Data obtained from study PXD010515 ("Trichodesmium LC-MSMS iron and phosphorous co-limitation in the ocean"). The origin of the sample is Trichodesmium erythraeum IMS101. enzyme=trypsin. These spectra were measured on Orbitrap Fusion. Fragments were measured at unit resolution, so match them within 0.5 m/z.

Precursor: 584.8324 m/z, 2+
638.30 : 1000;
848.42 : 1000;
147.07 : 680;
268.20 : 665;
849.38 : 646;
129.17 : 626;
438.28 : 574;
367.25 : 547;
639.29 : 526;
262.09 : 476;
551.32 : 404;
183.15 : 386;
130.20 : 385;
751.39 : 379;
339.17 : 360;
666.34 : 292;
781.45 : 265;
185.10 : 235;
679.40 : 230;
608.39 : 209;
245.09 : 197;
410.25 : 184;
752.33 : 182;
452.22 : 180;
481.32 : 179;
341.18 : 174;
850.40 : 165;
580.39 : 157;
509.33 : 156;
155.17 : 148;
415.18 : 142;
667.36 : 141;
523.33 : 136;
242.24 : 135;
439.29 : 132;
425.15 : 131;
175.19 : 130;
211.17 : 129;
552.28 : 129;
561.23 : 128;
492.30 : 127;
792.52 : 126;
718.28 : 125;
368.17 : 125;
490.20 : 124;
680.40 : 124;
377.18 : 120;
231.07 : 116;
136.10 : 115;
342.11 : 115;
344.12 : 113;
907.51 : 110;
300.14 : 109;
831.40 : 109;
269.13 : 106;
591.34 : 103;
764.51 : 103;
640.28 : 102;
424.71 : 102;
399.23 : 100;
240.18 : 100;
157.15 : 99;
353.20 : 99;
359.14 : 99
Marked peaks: 147.07 y1 | 242.24 b2 | 245.09 y2-NH3 | 262.09 y2 | 339.17 b3 | 359.14 y3-H2O | 377.18 y3 | 490.20 y4 | 492.30 b5-NH3 | 509.33 b5 | 561.23 y5 | 591.34 b6-NH3 | 608.39 b6 | 679.40 b7 | 680.40 b7 M+1 | 792.52 b8 | 907.51 b9
Candidates: {"KLPGIVALDDQ": "99%"}
Modified residues: none | Intensity explained: 22% | Protein match: Phosphoglycerate kinase (pgk, Q10Z46) | Species: Trichodesmium erythraeum | Precursor neutral mass: 1167.650 Da